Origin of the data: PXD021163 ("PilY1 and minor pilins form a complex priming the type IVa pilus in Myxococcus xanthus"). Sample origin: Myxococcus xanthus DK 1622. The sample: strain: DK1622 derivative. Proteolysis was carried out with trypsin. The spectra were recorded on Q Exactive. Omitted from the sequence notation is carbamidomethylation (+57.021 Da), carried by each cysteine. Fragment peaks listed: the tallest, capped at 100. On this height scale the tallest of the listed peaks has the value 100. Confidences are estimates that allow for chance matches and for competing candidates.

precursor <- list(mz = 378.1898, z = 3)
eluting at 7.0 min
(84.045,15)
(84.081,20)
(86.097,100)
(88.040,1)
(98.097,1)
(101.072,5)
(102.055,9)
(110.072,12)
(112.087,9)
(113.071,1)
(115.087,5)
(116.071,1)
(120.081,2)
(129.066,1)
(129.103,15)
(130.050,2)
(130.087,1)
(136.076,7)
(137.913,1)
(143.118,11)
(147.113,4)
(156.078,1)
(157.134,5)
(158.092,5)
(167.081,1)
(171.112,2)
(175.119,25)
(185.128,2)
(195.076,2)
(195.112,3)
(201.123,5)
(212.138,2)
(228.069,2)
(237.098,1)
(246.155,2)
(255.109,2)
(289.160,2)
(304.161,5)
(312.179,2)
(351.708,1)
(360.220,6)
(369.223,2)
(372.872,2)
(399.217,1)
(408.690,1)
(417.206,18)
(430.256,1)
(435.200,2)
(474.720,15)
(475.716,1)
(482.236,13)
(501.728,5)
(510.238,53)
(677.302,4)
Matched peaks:
175.119  y1
289.160  y2
677.302  y5
417.206  y6++
474.720  y7++
510.238  y8++
185.128  b2
158.092  y1-NH3
408.690  y6-NH3++
501.728  y8-NH3++
157.134  a2
84.045  immonium E-H2O
86.097  immonium L/I
88.040  immonium D
101.072  immonium Q
102.055  immonium E
112.087  immonium R-NH3
Top candidate: IADRMEQNR - 0.99
Modifications: none; Calculated monoisotopic mass: 1131.5455 Da; Precursor mass error: +1.8 ppm; Share of listed intensity explained: 66%; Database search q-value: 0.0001; Organism: Myxococcus xanthus; Observed mass: 1131.548 Da; Residues the ladder does not order: M5-Q7